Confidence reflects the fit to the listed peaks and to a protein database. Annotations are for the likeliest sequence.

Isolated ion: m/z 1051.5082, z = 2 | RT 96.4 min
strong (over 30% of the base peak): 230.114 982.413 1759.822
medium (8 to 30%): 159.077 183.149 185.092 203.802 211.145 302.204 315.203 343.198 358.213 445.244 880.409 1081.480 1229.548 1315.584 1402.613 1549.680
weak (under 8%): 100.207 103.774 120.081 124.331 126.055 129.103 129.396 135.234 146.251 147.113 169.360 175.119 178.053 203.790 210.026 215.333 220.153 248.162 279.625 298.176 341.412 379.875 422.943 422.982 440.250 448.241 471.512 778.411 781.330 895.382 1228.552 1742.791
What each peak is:
mz,ion
120.081,immonium F
129.103,y1-H2O
147.113,y1
159.077,b2
183.149,internal LP-CO
211.145,internal LP
230.114,b3
248.162,y2
315.203,a4
343.198,b4
358.213,internal PIF
440.250,b5
445.244,internal PIFS
448.241,y4
781.330,y6
880.409,y15 2+
895.382,y7
982.413,y8
1081.480,y9
1228.552,y10
1229.548,y10 isotope
1315.584,y11
1402.613,y12
1549.680,y13
1742.791,y15-NH3
1759.822,y15
Candidates, best first:
#1 SAALPIFSSFVSNW(diox)DEATK | 85%
PTMs: dioxidation on W14; Precursor mass error: +0.7 ppm; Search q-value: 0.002; Taxon: Homo sapiens; Precursor neutral mass: 2101.002 Da

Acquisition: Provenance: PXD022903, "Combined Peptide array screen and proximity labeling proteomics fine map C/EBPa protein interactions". Sampled organism(s): Homo sapiens. Proteins were cut into peptides with trypsin. Precursors were fragmented using HCD.